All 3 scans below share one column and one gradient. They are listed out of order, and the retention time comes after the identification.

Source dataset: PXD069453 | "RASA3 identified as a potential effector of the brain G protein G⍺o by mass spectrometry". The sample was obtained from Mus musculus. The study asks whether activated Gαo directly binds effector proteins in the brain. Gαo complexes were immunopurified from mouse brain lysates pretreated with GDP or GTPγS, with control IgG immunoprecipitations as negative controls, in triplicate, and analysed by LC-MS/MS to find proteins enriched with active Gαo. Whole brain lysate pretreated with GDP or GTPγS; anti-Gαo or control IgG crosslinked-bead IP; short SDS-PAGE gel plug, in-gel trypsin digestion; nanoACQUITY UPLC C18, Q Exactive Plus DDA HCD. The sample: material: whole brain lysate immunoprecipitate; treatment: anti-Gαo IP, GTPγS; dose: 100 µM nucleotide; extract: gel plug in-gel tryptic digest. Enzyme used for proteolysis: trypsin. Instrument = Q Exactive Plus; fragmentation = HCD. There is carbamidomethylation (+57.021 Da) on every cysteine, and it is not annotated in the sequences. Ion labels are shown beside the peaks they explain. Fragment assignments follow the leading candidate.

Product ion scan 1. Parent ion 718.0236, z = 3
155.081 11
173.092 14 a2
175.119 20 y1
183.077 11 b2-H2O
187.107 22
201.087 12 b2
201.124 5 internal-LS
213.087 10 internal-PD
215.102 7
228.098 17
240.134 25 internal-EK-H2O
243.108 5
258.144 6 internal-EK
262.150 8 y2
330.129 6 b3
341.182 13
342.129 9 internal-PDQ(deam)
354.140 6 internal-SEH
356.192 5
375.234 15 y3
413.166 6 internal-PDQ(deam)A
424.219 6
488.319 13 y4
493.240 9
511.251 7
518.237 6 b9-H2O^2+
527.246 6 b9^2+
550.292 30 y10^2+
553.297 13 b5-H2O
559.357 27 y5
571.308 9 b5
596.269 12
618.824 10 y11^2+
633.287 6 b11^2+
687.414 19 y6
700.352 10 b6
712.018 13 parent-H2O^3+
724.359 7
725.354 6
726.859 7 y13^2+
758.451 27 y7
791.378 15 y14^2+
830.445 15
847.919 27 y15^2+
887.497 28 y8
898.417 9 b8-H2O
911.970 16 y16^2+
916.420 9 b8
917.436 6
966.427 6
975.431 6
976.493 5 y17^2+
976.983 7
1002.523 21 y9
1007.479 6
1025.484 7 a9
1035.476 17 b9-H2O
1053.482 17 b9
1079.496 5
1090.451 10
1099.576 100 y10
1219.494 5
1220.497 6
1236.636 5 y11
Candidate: EAEKLESEHPDQ(deam)AQAILSR
Confidence in the match: 99%
Other candidates: none found
Elution time: 72.9 minutes

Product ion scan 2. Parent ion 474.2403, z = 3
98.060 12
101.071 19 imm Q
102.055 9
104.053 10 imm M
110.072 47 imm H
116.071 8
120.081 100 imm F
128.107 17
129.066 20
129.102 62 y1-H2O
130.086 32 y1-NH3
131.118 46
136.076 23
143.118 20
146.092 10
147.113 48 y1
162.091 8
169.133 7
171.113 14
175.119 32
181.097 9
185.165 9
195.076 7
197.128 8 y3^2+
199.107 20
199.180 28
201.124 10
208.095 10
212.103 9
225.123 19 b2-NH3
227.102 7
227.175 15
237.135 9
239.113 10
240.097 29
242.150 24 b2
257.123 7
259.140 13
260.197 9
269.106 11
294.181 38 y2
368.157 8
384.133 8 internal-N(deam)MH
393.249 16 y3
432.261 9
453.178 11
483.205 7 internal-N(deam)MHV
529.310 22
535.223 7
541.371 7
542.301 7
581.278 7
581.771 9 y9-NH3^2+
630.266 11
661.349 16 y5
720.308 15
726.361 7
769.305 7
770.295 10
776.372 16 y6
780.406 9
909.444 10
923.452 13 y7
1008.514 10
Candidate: LQQQFN(deam)MHVFK
Confidence in the match: 99%
Other candidates: none found
Elution time: 95.8 minutes

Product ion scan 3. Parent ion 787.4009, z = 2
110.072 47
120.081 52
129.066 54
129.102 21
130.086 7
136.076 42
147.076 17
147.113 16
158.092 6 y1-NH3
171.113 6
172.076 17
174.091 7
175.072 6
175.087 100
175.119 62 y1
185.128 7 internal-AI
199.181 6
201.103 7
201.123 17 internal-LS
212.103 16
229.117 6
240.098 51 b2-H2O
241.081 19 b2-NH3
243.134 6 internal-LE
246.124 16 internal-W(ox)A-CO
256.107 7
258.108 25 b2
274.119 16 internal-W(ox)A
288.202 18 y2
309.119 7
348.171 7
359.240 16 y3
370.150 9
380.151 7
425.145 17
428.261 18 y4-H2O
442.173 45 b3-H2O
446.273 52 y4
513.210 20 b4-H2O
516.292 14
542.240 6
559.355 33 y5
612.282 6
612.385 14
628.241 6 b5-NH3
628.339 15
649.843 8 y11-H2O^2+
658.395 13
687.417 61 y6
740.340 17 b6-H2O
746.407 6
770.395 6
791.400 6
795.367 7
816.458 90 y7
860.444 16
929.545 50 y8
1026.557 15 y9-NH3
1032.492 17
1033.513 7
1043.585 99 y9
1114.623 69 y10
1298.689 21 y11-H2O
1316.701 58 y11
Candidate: EQW(ox)ANLEQLSAIR
Confidence in the match: 90%
Other candidates: none found
Elution time: 120.6 minutes